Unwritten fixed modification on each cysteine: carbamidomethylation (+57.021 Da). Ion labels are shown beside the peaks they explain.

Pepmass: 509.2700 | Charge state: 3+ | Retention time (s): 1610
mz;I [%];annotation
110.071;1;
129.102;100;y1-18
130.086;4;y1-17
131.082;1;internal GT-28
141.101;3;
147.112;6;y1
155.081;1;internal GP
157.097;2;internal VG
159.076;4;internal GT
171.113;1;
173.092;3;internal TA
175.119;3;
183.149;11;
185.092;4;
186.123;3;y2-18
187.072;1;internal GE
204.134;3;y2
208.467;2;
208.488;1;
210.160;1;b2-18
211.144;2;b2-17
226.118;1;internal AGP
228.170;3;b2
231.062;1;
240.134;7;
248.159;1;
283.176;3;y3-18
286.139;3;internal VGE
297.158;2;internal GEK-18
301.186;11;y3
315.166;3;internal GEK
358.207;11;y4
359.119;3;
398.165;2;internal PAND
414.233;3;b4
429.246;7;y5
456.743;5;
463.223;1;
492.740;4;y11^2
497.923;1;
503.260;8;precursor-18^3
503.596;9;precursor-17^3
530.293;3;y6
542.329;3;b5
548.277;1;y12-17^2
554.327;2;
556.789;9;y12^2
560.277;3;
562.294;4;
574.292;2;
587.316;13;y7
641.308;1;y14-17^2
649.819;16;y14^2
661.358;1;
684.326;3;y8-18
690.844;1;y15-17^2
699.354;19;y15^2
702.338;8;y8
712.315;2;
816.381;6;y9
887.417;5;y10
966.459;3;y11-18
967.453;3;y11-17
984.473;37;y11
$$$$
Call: KVGEKPANDGTAGPGK
Match confidence: high
Elemental formula: C64H108N20O23
Theoretical neutral mass: 1524.7896 Da
Error: -0.9 ppm
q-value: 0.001
From protein: Transcription elongation factor GreA (greA, A0A9R0P5M4)
Species: Amycolatopsis mediterranei
Neutral mass: 1524.788 Da
Specificity: one end was not made by the enzyme
Residues whose order the peaks leave open: G3-E4

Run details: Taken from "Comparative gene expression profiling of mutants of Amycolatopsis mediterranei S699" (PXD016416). The sample was prepared from Amycolatopsis mediterranei S699. Experimental condition: material: cells. Digestion: trypsin. Instrument for these spectra: Q Exactive.